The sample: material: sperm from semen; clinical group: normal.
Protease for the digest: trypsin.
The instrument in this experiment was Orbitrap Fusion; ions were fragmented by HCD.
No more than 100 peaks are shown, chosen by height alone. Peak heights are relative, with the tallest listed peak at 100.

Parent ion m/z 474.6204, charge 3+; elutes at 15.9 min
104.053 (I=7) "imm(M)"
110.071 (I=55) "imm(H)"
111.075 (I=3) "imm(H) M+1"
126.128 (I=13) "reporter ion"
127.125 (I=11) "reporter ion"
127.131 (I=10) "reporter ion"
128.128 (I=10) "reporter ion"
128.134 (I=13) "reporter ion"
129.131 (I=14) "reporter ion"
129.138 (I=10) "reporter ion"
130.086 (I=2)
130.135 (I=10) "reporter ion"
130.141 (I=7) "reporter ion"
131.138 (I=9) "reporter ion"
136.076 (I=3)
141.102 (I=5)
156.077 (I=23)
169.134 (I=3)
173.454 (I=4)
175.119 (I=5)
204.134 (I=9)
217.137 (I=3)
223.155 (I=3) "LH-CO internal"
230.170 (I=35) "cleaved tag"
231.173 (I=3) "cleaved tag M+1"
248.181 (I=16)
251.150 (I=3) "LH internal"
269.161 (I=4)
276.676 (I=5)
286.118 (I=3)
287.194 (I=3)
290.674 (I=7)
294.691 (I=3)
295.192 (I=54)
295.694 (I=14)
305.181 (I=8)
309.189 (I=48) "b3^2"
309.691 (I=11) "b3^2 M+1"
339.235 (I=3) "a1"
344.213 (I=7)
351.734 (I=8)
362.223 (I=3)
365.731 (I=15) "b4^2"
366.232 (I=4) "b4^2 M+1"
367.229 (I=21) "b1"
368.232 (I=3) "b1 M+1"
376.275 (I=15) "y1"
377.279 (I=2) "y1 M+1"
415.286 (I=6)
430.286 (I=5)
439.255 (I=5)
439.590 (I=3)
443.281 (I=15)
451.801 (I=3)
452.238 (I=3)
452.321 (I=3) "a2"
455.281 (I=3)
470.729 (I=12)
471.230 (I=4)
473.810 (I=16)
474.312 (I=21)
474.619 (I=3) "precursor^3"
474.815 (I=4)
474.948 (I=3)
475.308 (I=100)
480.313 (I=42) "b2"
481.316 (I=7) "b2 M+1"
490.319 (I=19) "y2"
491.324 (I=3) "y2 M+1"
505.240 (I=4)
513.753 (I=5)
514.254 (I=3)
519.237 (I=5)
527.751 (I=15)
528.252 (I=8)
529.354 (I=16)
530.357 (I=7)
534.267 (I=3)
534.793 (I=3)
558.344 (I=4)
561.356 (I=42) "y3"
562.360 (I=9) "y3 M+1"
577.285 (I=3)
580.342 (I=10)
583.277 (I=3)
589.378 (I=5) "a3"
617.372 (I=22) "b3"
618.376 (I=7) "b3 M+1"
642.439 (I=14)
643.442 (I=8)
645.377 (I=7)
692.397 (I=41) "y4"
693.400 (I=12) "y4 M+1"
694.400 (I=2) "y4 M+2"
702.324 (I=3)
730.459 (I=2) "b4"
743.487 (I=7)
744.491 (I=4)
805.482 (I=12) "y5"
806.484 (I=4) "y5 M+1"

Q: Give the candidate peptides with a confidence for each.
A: {"[+229.1629]-HLHLMANK[+229.1629]": "almost certain"}

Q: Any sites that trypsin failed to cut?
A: There are none.

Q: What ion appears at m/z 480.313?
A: The annotation at m/z 480.313 is b2, which stands for the first 2 residues (HL), charge 1+.